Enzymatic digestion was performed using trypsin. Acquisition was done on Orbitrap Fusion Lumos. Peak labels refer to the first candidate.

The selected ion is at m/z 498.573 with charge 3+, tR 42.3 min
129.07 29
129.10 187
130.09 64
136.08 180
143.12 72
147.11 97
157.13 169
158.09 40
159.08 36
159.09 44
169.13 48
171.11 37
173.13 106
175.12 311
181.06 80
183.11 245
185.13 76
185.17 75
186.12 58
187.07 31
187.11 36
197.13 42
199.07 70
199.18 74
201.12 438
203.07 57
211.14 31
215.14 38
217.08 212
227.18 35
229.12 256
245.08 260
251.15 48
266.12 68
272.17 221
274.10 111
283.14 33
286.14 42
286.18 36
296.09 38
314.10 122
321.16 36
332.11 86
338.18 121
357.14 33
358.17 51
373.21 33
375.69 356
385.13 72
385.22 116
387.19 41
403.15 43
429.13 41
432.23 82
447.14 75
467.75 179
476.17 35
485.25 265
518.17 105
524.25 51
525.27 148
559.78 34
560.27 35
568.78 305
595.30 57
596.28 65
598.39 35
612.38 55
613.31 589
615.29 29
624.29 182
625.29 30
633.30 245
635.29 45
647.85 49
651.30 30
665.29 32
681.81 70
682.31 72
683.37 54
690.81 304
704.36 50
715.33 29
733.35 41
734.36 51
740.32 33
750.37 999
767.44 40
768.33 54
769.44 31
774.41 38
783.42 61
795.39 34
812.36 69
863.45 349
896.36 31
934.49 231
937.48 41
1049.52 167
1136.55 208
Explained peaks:
* 175.12 = y1
* 338.18 = y2
* 485.25 = y3
* 613.31 = y4
* 750.37 = y5
* 375.69 = y5 2+
* 863.45 = y6
* 432.23 = y6 2+
* 934.49 = y7
* 467.75 = y7 2+
* 1049.52 = y8
* 525.27 = y8 2+
* 1136.55 = y9
* 568.78 = y9 2+
* 633.30 = y10 2+
* 690.81 = y11 2+
* 229.12 = b2
* 158.09 = y1-NH3
* 321.16 = y2-NH3
* 595.30 = y4-H2O
* 596.28 = y4-NH3
* 733.35 = y5-NH3
* 559.78 = y9-H2O 2+
* 624.29 = y10-H2O 2+
* 681.81 = y11-H2O 2+
* 651.30 = b11-H2O 2+
* 201.12 = a2
* 157.13 = int. AL-CO
* 159.08 = int. N(+0.98)A-CO
* 185.13 = int. AL
* 187.07 = int. N(+0.98)A
* 199.07 = int. ES-H2O
* 203.07 = int. SN(+0.98)
* 217.08 = int. ES
* 245.08 = int. DE
* 251.15 = int. LH
* 266.12 = int. HQ
* 274.10 = int. SN(+0.98)A
* 314.10 = int. DES-H2O
* 332.11 = int. DES
* 387.19 = int. SN(+0.98)AL
* 403.15 = int. ESN(+0.98)A
* 447.14 = int. DESN(+0.98)
* 136.08 = imm(Y)
* 560.27 = y9-H2O 2+ isotope
* 682.31 = y11-H2O 2+ isotope
ID: LDESN(+0.98)ALHQFYR
Estimated confidence: 99%
PTMs: deamidation on N5
Observed mass: 1492.697 Da
Order taken from the database: none